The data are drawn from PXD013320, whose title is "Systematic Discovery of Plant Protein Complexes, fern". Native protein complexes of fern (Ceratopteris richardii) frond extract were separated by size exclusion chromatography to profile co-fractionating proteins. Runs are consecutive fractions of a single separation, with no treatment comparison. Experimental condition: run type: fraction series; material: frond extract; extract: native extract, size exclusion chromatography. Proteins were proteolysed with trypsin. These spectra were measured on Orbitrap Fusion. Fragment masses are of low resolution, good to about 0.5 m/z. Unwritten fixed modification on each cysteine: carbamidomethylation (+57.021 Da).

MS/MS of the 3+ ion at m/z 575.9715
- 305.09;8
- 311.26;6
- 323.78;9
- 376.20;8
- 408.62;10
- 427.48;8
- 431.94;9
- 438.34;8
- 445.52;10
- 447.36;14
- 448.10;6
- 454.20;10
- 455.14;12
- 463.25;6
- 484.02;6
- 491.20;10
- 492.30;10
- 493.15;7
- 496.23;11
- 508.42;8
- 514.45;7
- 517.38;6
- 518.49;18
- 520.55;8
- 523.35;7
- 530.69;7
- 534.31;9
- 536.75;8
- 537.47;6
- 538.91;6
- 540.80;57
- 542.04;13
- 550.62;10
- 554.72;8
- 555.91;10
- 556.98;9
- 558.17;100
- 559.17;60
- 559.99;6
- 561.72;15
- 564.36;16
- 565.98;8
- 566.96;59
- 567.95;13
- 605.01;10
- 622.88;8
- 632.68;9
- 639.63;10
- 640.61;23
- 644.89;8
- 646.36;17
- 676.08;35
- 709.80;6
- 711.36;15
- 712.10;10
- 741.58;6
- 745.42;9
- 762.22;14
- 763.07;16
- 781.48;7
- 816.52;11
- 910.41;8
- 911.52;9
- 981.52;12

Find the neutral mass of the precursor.
1724.893 Da. Working: subtract the proton mass 1.00728 from the m/z, then multiply by 3.

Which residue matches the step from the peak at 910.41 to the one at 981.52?
Difference 71.11, in line with alanine (A) (residue mass 71.04).

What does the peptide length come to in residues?
It has 18 residues.

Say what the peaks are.
y_3 +TGK (305.09) | y_4 +A (376.20) | y_5 +A (447.36) | y_6 +A (518.49) | y_7 +Q (646.36) | y_7^2 (323.78) | y_8 +V (745.42) | y_9 +A (816.52) | y_9^2 (408.62) | b_9 (910.41) | b_10 +A (981.52) | b_10^2 (491.20) | b_11^2 +V (540.80) | b_12^2 +Q (605.01) | b_13^2 +A (640.61) | b_14^2 +A (676.08) | b_15^2 +A (711.36) | b_16^2 +T (762.22) | b_17-18^2 (781.48)

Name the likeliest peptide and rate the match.
#1 LAM[Oxidation]VGAFGFAVQAAATGK	0.99

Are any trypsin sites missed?
No missed sites.

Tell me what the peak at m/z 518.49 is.
The peak at m/z 518.49 is y_6: the last 6 residues (AAATGK), charge 1+.